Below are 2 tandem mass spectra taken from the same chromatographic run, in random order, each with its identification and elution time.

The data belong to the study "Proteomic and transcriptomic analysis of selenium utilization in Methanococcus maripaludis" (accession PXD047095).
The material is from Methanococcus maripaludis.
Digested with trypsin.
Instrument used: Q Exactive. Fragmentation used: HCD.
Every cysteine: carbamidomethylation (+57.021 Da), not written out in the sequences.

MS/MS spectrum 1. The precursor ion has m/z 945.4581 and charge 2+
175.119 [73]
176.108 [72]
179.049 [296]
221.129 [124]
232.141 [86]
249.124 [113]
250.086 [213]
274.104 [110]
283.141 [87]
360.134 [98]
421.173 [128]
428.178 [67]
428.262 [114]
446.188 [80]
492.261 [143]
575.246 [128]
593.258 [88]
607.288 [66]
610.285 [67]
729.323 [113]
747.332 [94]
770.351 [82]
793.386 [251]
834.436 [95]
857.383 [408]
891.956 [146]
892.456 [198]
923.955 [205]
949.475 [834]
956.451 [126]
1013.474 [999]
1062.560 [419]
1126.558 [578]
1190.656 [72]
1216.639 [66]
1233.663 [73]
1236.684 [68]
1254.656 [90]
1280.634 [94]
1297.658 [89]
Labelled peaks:
1013.47 y9
949.48 y9-CH4SO
1126.56 y10
1062.56 y10-CH4SO
857.38 y7
793.39 y7-CH4SO
892.46 y8-CH4SO
492.26 y4
575.25 b6-H2O
421.17 b4
956.45 y8
221.13 a2
428.26 y4-CH4SO
249.12 b2
274.10 internal TGD
1280.63 y11-NH3
747.33 b7-NH3
1297.66 y11
593.26 b6
232.14 y2
770.35 y6
175.12 y1
1233.66 y11-CH4SO
607.29 y5
Putative IDs:
* FTGDTAK(+43.01)IGVSYDM(+15.99)LGR (90%)
Elution time: 66.9 minutes

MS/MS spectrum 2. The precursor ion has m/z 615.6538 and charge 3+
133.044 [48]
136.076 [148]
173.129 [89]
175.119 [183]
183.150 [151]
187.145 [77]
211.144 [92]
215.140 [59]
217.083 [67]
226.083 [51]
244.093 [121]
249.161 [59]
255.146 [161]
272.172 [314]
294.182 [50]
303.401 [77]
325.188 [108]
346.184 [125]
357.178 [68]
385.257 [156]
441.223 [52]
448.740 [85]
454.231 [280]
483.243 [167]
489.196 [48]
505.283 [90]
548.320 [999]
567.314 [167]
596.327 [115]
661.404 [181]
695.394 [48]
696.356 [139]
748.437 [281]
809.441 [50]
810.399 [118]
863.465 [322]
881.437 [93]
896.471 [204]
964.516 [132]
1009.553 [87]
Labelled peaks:
548.32 y4
863.47 y7
272.17 y2
748.44 y6
454.23 b4
175.12 y1
661.40 y5
567.31 b5
255.15 y2-NH3
385.26 y3
183.15 a2
136.08 imm. Y
696.36 b6
964.52 y8
244.09 internal NE
810.40 b7
325.19 b3
881.44 b8
211.14 b2
357.18 internal LNE
217.08 internal TD
226.08 internal NE-H2O
Putative IDs:
* PLNEIENATDSIYIPR (99%)
Elution time: 79.6 minutes